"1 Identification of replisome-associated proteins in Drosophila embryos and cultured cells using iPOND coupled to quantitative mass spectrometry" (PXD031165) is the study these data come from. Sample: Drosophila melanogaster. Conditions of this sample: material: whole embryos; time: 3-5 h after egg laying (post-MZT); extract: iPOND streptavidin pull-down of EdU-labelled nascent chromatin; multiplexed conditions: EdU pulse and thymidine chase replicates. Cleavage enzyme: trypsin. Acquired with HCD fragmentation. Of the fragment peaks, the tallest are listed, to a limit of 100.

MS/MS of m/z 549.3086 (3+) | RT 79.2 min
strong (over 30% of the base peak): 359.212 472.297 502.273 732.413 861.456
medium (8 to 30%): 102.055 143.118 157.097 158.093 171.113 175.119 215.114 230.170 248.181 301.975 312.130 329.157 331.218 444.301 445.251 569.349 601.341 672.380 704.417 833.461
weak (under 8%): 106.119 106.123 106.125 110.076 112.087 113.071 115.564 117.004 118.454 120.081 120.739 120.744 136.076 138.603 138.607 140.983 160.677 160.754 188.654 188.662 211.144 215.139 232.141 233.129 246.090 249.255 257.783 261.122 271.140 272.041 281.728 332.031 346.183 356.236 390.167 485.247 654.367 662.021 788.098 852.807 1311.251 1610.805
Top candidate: [TMT6plex]-ELPYEIAVGVNGR
Confidence: 99%
Calculated mass: 1644.9038 Da
Cleavages seen: 12 of 12
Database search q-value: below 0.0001
Source protein: Exosome complex component RRP40 (Rrp40, Q8IPX7)
Protein positions: 178-190
Annotation: 472.297 -> b2+; 359.212 -> b1+; 502.273 -> y5+; 861.456 -> b5+; 732.413 -> b4+; 672.380 -> y7+; 601.341 -> y6+; 444.301 -> a2+; 704.417 -> a4+; 158.093 -> y1-NH3+; 230.170 -> tag ion; 833.461 -> a5+; 175.119 -> y1+; 331.218 -> a1+; 569.349 -> b3+; 102.055 -> imm(E); 329.157 -> y3-NH3+; 215.114 -> y2-NH3+; 445.251 -> y4+; 157.097 -> int(VG); 143.118 -> int(AV-CO); 171.113 -> int(AV); 271.140 -> int(GVN); 485.247 -> y5-NH3+; 233.129 -> int(PY-CO); 112.087 -> imm(R-NH3); 136.076 -> imm(Y); 346.183 -> y3+; 390.167 -> int(PYE); 211.144 -> int(LP); 261.122 -> int(PY); 232.141 -> y2+